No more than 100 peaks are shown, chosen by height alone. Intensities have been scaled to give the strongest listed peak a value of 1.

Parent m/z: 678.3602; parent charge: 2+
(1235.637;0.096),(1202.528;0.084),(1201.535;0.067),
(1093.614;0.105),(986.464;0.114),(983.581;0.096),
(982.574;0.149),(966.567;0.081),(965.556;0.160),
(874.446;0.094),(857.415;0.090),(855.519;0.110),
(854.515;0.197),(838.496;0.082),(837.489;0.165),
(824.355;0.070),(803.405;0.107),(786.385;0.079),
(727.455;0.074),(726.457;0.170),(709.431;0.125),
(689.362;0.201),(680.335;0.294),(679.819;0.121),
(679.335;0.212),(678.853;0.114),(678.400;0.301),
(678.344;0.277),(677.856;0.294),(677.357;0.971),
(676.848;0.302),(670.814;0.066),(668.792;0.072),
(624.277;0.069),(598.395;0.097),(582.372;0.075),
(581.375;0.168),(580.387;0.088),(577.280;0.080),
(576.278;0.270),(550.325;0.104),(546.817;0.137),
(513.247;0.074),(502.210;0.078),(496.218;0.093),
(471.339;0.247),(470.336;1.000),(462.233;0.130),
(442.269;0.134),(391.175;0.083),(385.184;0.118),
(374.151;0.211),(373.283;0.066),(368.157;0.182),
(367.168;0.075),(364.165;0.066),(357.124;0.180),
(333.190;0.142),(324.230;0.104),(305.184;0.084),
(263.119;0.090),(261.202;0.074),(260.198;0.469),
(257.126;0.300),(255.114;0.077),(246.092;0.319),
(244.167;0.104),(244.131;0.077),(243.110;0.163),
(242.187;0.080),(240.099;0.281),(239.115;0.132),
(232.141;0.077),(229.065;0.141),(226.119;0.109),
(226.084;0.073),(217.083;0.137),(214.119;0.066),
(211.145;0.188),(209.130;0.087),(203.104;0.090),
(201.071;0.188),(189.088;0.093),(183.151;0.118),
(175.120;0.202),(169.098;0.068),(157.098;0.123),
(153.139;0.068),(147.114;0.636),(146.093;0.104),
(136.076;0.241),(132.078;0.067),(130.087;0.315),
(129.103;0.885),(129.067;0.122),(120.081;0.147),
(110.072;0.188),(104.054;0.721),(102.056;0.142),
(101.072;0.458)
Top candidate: MNQQQQQPLLK - 99%
Modified residues: none; Molecular formula: C57H98N18O18S; Theoretical neutral mass: 1354.7027 Da; Share of listed intensity explained: 44%; Bond coverage: 9 of 10; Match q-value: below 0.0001; Source protein: Divalent metal ion transporter (SMF3, Q5ACZ8); Taxon: Candida albicans; Precursor neutral mass: 1354.706 Da; Order not fixed by the main ion series: M1-N2
Ion assignments:
| m/z | ion |
|---|---|
| 147.114 | y1 |
| 260.198 | y2 |
| 373.283 | y3 |
| 470.336 | y4 |
| 598.395 | y5 |
| 726.457 | y6 |
| 854.515 | y7 |
| 982.574 | y8 |
| 246.092 | b2 |
| 374.151 | b3 |
| 502.210 | b4 |
| 129.103 | y1-H2O |
| 130.087 | y1-NH3 |
| 242.187 | y2-H2O |
| 709.431 | y6-NH3 |
| 837.489 | y7-NH3 |
| 965.556 | y8-NH3 |
| 1093.614 | y9-NH3 |
| 229.065 | b2-NH3 |
| 357.124 | b3-NH3 |
| 324.230 | internal-PLL |
| 385.184 | internal-QQQ |
| 513.247 | internal-QQQQ |
| 101.072 | imm Q |
| 104.054 | imm M |
| 261.202 | y2 13C |
| 471.339 | y4 13C |
| 727.455 | y6 13C |
| 838.496 | y7-NH3 13C |
| 855.519 | y7 13C |
| 966.567 | y8-NH3 13C |
| 983.581 | y8 13C |

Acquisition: Source species: Candida albicans. Conditions of this sample: material: isolated mitochondria; extract: FASP trypsin digest. Digestion enzyme: trypsin. Spectra from LTQ Orbitrap Elite, fragmentation method HCD.